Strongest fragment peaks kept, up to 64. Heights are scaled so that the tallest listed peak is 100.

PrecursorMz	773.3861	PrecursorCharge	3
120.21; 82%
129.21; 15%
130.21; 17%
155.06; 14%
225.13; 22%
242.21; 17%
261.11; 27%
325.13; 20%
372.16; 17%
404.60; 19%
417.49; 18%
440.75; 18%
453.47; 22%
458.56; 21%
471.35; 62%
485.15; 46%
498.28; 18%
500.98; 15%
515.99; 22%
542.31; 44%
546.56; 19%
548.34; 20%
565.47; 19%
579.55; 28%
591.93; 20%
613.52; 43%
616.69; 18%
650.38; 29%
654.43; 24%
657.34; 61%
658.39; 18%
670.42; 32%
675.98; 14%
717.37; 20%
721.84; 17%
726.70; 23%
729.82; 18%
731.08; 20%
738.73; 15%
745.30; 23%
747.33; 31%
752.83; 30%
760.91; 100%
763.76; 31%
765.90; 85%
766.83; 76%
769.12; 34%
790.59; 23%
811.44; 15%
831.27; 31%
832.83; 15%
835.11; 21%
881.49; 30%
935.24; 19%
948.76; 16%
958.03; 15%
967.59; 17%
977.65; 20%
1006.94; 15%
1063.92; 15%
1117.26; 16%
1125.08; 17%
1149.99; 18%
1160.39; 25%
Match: [Carbamyl]-GRDIGAGPYDDFLQIDAPINK
P(correct): 85%
Mods: carbamylation on the N-terminus
Elemental formula: C102H156N28O34
Precursor mass error: +1.1 ppm
Intensity explained: 37%
Precursor neutral mass: 2317.136 Da
Annotation: 765.90 (b14-H2O++) | 120.21 (immonium F) | 471.35 (y4) | 657.34 (y6) | 485.15 (b4) | 542.31 (y5 or b5) | 613.52 (b6) | 670.42 (b7) | 831.27 (b15++) | 881.49 (y8-NH3) | 261.11 (y2) | 1160.39 (b11) | 654.43 (b12++) | 658.39 (y6 13C) | 372.16 (b3) | 129.21 (b2++ or y1-H2O)

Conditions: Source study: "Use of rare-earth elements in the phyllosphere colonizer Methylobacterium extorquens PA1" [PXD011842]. Species: Methylorubrum extorquens PA1. Sample details: strain: PA1; material: bacterial cells; setting: in planta (Arabidopsis thaliana phyllosphere). Peptides were produced with trypsin as the protease. Instrument and fragmentation method: Orbitrap Fusion, HCD. Expect fragment mass errors of up to 0.5 m/z.